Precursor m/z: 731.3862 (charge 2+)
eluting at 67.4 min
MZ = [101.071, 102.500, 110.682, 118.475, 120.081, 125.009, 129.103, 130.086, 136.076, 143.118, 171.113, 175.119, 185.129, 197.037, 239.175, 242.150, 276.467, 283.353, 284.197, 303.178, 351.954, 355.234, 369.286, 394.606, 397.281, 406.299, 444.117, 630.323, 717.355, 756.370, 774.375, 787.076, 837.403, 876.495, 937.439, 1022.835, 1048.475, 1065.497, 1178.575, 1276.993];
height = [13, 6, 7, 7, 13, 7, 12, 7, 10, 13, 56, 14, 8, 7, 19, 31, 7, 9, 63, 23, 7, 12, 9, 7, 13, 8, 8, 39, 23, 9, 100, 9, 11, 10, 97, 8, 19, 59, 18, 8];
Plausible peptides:
1) VALLQYGSPTEQR (0.99)
Mods: none | Molecular formula: C64H104N18O21 | Share of listed intensity explained: 78%
Interpreted peaks: 774.375 (y7), 937.439 (y8), 284.197 (b3), 1065.497 (y9), 171.113 (b2), 630.323 (y5), 242.150 (int(LQ)), 303.178 (y2), 717.355 (y6), 1048.475 (y9-NH3), 1178.575 (y10), 175.119 (y1), 101.071 (Imm-Q), 143.118 (a2), 397.281 (b4), 355.234 (int(LLQ)), 136.076 (Imm-Y), 369.286 (a4), 756.370 (y7-H2O), 185.129 (int(AL))

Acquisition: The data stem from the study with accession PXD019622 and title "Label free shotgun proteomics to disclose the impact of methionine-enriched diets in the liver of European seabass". In terms of species, the sample is from Dicentrarchus labrax. The sample: material: liver; time: 85 days of feeding. Digestion protease: trypsin. Acquisition was done on Q Exactive.